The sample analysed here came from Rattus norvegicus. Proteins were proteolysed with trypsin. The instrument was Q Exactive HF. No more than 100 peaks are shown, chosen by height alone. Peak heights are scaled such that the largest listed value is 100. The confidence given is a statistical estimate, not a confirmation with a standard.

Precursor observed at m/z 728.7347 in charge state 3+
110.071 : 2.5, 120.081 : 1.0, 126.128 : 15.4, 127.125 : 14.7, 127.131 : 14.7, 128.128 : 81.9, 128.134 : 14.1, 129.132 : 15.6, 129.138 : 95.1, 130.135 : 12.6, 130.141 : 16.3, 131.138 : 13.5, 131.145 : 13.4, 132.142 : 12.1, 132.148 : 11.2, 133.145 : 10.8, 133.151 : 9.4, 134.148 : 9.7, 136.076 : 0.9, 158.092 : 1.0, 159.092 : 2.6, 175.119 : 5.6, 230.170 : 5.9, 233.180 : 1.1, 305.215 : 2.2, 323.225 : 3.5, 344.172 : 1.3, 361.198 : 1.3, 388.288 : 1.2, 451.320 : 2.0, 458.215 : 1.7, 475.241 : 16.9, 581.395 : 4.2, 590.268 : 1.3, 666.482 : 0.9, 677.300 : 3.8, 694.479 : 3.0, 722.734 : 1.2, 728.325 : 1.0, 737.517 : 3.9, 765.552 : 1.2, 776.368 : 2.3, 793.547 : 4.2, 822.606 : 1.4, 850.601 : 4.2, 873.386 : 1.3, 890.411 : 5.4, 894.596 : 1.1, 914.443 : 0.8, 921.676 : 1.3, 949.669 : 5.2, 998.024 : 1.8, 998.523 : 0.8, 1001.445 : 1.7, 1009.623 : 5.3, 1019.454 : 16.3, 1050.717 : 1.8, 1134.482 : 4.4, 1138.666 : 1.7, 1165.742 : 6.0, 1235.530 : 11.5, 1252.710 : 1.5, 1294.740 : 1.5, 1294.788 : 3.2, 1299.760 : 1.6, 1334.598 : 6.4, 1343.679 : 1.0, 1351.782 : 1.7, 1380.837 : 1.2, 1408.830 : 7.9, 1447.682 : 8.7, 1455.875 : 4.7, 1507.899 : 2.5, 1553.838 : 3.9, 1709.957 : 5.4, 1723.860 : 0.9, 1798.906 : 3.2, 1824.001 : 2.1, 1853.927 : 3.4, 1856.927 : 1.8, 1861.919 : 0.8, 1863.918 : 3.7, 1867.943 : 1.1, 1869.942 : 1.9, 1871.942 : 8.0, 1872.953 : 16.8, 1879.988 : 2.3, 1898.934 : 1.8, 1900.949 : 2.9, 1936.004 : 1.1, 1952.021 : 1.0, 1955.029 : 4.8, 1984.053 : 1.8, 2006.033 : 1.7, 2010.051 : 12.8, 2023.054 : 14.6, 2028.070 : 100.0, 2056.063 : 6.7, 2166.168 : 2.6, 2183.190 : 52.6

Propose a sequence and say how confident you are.
[TMTpro]-K[TMTpro]LVTDENVSDNWR (prob. 99%)

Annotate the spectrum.
reporter at 126.128; reporter at 127.125; reporter at 127.131; reporter at 128.128; reporter at 128.134; reporter at 129.132; reporter at 129.138; reporter at 130.135; reporter at 130.141; reporter at 131.138; reporter at 131.145; reporter at 132.142; reporter at 132.148; reporter at 133.145; reporter at 133.151; reporter at 134.148; y1-NH3 at 158.092; imm W at 159.092; y1 at 175.119; tag ion at 305.215; y2-NH3 at 344.172; y2 at 361.198; y3-NH3 at 458.215; y3 at 475.241; y4 at 590.268; y5 at 677.300; parent-H2O^3 at 722.734; b1 at 737.517; y6 at 776.368; a2 at 822.606; b2 at 850.601; y7-NH3 at 873.386; y7 at 890.411; a3 at 921.676; b3 at 949.669; y8-H2O at 1001.445; y8 at 1019.454; b4 at 1050.717; y9 at 1134.482; b5 at 1165.742; y10 at 1235.530; b6 at 1294.788; y11 at 1334.598; a7 at 1380.837; b7 at 1408.830; y12 at 1447.682; b8 at 1507.899; b10 at 1709.957; b11 at 1824.001

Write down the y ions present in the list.
y1, y2, y3, y4, y5, y6, y7, y8, y9, y10, y11 and y12.

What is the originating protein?
Low molecular weight phosphotyrosine protein phosphatase (Acp1, P41498), residues 29 to 41.

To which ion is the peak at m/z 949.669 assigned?
That's b3 at m/z 949.669, in other words the first 3 residues (KLV), charge 1+.

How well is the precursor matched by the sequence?
The calculated m/z is 728.7350, so the error is -0.4 ppm.